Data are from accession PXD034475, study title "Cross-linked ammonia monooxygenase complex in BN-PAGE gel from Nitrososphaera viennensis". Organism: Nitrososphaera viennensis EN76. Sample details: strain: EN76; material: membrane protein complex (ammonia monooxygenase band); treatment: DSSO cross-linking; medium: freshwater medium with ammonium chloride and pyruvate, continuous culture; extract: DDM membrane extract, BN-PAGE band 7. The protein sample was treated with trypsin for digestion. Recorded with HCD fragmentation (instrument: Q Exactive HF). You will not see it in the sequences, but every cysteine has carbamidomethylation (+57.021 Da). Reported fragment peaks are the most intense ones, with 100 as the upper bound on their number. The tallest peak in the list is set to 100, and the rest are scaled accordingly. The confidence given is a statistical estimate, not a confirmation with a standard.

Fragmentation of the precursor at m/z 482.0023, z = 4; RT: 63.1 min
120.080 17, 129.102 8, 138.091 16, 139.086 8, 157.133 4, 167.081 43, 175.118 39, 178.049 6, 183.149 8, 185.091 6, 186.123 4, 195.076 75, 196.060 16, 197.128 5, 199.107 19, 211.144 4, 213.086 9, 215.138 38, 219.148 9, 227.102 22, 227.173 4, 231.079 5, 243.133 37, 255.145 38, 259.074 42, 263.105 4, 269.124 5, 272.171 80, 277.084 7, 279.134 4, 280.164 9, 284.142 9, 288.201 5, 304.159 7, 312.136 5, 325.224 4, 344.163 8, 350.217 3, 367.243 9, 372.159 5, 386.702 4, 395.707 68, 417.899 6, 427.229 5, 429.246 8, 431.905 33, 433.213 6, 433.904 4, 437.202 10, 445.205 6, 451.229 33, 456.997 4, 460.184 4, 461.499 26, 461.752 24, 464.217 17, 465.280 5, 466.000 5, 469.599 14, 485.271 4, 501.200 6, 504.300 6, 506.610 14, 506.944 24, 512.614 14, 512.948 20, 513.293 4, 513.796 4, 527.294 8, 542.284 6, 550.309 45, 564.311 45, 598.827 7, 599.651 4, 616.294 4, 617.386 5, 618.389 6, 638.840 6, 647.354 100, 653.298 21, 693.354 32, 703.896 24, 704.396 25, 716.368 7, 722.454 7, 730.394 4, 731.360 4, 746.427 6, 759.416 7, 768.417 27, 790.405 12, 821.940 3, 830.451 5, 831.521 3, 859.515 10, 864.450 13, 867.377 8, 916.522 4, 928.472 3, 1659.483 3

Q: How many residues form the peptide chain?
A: The peptide is 15 residues long.

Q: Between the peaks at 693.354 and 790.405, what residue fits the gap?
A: A gap of 97.051 fits proline (P), residue mass 97.053.

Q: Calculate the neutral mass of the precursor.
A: In daltons, 1923.980, from (m/z − 1.00728) × 4.

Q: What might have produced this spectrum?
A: EM[Oxidation]IELPLRHPEIFER, 0.99

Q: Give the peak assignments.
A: immonium F = 120.08; y_1 = 175.12; internal LP-28 = 183.15; internal PE-28 = 199.11; internal LP = 211.14; b_2-64 = 213.09; internal IE-28 = 215.14; internal PE = 227.10; internal IE = 243.13; b_2-18 = 259.07; b_2 = 277.08; y_2 = 304.16; internal PLR = 367.24; b_3-18 = 372.16; y_6-18^2+ = 386.70; y_6^2+ = 395.71; y_10^3+ = 431.91; y_3-18 = 433.21; y_3 = 451.23; precursor-64^4+ = 466.00; y_11^3+ = 469.60; b_4-18 = 501.20; internal PLRH = 504.30; y_12^3+ = 512.61; y_12^3+ isotope = 512.95; y_8^2+ = 542.28; y_13^3+ = 550.31; y_4 = 564.31; y_9^2+ = 598.83; internal PEIFE = 616.29; y_10-17^2+ = 638.84; y_10^2+ = 647.35; y_5 = 693.35; y_11^2+ = 703.90; y_11^2+ isotope = 704.40; internal PLRHPE = 730.39; y_12-18^2+ = 759.42; y_12^2+ = 768.42; y_6 = 790.41

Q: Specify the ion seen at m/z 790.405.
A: The peak at m/z 790.405 comes from y_6, that is, the last 6 residues (PEIFER), charge 1+.

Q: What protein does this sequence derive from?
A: AAA family ATPase, CDC48 subfamily (cdc48-5, A0A060HSK4), residues 200 to 214.

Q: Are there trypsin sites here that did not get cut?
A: The number of missed sites is 1: after R8.

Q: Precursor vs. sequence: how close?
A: Against the calculated m/z of 482.0042, the error is -3.9 ppm.